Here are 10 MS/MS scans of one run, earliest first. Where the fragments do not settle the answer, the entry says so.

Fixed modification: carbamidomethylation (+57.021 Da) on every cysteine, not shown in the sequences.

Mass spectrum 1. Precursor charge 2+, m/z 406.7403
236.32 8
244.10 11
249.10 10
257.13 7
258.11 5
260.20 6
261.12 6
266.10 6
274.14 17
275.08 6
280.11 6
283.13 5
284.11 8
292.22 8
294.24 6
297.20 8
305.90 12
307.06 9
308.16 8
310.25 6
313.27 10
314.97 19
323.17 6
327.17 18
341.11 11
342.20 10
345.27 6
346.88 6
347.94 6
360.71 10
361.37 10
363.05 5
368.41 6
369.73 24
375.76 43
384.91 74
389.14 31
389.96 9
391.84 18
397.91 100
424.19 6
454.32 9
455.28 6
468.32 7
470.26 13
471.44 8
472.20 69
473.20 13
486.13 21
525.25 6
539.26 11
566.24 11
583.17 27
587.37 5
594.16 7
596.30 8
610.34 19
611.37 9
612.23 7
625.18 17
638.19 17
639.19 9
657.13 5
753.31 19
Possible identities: no reliable match

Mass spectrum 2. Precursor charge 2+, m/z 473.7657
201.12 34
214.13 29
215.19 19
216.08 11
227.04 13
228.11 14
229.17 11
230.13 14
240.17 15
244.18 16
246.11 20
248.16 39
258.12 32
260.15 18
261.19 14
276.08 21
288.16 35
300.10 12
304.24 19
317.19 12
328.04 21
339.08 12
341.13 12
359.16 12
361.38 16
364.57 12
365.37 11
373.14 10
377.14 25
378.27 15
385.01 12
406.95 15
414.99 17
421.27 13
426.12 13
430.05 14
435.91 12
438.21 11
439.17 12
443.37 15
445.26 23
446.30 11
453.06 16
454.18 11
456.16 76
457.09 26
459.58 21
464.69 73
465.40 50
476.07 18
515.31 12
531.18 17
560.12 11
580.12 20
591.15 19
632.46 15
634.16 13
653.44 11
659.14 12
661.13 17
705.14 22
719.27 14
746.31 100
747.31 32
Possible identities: unassigned

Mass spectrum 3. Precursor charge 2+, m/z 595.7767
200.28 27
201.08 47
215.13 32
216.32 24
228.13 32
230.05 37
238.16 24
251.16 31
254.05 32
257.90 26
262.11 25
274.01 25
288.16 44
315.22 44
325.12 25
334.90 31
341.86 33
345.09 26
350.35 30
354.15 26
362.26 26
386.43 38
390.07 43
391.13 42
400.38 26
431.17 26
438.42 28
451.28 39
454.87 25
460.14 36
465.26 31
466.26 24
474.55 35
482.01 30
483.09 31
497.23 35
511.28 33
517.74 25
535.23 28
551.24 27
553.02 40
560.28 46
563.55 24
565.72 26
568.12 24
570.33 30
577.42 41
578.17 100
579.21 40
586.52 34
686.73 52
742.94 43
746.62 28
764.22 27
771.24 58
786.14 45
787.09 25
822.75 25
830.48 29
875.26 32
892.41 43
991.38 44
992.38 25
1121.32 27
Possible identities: unidentified

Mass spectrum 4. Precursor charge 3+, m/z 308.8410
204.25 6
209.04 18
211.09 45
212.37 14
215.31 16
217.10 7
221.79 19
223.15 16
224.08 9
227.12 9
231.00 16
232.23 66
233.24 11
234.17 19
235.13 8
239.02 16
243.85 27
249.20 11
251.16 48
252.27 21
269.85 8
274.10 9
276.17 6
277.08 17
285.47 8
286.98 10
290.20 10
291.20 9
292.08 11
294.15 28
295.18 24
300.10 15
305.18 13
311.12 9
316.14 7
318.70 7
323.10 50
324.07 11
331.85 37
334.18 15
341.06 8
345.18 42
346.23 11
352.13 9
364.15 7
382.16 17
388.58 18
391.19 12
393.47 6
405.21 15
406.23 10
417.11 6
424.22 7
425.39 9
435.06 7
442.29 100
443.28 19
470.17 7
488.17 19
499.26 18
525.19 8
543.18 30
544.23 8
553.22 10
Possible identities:
  MLHTPIGR - 0.70
Marked peaks: 232.23 = y2; 345.18 = y3; 442.29 = y4; 221.79 = y4 2+; 382.16 = b3; 227.12 = b2-H2O; 364.15 = b3-H2O; 217.10 = a2; 443.28 = y4 isotope

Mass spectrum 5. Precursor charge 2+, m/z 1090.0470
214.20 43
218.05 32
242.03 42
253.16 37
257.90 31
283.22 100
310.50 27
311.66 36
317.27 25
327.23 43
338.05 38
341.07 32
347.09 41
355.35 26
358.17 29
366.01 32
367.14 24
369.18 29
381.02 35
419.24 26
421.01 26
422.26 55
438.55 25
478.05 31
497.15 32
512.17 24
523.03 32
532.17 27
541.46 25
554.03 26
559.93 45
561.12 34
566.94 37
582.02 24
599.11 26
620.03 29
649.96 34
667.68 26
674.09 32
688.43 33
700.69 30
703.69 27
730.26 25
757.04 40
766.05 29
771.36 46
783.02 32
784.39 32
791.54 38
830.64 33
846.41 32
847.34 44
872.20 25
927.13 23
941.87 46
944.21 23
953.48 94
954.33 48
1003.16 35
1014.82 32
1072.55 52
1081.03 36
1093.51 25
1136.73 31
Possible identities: unknown

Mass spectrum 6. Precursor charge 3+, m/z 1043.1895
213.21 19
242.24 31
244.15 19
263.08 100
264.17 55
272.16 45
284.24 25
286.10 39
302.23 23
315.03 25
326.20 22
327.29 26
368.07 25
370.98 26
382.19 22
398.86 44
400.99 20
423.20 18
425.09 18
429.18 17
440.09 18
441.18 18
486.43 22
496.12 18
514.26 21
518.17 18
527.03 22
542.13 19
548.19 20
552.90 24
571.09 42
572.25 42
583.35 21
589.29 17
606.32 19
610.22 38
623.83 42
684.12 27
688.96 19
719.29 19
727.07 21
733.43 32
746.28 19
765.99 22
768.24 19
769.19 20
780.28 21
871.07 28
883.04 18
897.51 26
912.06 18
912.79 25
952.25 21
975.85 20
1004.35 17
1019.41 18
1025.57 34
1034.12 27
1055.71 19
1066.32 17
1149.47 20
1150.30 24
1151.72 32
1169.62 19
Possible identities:
  GEVIQEQDGNVQSVLALTPEESASWEALK - 0.60
Marked peaks: 733.43 = y6; 1149.47 = y10; 623.83 = y11 2+; 286.10 = b3; 1169.62 = b11; 242.24 = y2-H2O

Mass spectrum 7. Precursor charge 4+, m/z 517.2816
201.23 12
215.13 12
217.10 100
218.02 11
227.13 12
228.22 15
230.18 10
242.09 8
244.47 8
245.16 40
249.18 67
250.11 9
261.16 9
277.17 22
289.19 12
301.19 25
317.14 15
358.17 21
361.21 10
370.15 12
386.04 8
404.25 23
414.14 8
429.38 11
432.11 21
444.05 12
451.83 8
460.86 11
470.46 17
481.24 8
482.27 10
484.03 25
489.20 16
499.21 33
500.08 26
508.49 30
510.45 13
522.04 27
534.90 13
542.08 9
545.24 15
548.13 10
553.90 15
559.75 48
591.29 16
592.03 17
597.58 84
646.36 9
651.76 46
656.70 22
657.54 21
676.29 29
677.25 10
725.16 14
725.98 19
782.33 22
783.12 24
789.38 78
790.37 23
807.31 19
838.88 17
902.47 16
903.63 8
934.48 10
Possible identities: no reliable match

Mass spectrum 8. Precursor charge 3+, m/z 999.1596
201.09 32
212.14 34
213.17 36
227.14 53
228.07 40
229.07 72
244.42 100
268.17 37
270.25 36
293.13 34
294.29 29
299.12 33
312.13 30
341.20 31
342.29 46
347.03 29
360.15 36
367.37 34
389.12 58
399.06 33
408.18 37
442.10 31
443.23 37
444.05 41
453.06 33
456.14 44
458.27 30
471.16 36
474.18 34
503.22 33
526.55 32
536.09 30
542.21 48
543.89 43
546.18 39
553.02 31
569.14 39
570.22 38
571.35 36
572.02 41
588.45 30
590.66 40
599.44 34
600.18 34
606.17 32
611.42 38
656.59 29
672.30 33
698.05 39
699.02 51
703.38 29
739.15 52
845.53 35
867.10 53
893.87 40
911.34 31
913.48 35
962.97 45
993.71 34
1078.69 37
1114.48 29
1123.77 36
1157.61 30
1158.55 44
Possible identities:
  VELNNPTPYFTELTAFYTYMPINEK - 0.90
Modified residues: none
Mass error: +7.0 ppm
Residues whose order the peaks leave open: V1-E2, L3-N4, N5-T7, P8-E12, L13-F16, Y17-M20, I22-K25
Marked peaks: 503.22 = y4; 600.18 = y5; 1158.55 = y9; 1114.48 = y18 2+; 229.07 = b2; 456.14 = b4; 703.38 = b12 2+; 201.09 = a2

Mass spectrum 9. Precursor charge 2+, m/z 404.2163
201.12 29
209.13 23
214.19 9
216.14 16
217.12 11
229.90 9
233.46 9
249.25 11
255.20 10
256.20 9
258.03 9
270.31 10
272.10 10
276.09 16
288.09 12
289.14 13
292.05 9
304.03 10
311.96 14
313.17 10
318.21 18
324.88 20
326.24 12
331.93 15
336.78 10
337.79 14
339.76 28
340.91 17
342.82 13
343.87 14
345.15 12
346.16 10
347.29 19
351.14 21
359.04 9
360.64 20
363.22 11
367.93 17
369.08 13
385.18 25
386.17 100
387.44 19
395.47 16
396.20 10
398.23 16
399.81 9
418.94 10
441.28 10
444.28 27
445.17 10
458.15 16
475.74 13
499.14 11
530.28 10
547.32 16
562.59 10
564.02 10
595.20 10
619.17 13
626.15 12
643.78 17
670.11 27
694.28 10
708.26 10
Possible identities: no confident match

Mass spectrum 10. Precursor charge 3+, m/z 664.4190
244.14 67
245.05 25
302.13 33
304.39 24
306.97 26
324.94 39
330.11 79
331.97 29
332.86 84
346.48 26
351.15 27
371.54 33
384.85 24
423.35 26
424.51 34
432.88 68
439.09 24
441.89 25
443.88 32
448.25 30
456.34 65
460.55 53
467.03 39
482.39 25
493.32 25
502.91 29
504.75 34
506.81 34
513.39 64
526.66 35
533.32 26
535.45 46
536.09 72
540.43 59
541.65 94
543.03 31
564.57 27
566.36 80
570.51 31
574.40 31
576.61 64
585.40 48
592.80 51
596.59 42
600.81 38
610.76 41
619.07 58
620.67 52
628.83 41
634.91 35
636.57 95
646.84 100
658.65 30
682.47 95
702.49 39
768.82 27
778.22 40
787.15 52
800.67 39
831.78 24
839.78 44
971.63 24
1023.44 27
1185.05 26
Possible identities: no peptide assigned

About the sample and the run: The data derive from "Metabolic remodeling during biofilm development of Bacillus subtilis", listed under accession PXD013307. The sample was obtained from Bacillus subtilis subsp. subtilis NCIB 3610 = ATCC 6051 = DSM 10. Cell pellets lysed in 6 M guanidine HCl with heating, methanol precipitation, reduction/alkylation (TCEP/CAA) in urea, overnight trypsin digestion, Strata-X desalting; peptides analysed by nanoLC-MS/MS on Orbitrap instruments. The sample: strain: NCIB 3610; material: pellicle biofilm cells; time: 32 h. Digest: trypsin. The spectra were recorded with HCD fragmentation. Fragment masses are of low resolution, good to about 0.5 m/z.